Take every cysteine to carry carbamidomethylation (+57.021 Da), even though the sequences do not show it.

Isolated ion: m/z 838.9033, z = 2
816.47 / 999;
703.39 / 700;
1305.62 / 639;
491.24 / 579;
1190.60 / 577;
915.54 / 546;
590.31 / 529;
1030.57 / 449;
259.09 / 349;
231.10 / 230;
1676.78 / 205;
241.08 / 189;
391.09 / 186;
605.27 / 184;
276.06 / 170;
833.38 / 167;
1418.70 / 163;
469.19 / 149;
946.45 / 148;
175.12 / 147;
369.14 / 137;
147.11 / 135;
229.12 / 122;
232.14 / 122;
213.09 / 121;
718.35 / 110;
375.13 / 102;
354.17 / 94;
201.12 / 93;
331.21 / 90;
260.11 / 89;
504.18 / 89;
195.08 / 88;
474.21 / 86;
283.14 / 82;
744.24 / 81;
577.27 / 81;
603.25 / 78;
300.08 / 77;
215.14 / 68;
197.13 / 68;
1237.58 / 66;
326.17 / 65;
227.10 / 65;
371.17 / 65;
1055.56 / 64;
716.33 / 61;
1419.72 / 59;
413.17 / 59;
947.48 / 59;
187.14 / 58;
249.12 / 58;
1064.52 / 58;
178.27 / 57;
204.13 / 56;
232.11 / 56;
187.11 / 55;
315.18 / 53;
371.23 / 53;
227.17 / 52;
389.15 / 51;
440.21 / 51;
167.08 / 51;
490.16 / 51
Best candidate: EELDCDVLLVCVGR - 99%
Precursor error: +0.7 ppm
Cleavages seen: 12 of 13
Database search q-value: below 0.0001
Fragment assignments:
175.12	y_1
232.14	y_2
331.21	y_3
491.24	y_4
590.31	y_5
703.39	y_6
816.47	y_7
915.54	y_8
1030.57	y_9
1190.60	y_10
1305.62	y_11
1418.70	y_12
259.09	b_2
474.21	y_4-17
241.08	b_2-18
354.17	b_3-18
469.19	b_4-18
744.24	b_6-18
231.10	a_2
1676.78	p
201.12	internal LD-28
227.17	internal LL
229.12	internal LD
260.11	internal VC
276.06	internal DC
375.13	internal CDV
389.15	internal LDC
391.09	internal DCD
490.16	internal DCDV
504.18	internal LDCD

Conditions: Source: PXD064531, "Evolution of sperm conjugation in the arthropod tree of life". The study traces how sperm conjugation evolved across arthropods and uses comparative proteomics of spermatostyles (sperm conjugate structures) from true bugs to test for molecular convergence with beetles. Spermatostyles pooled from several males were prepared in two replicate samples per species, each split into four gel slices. Recorded for this sample: organism: Cuerna striata; material: spermatostyles (pooled from several males); extract: SDS-PAGE gel slice, in-gel tryptic digest; fraction: gel slice 2. Digestion of the proteins employed trypsin. Measured on Orbitrap Fusion Lumos.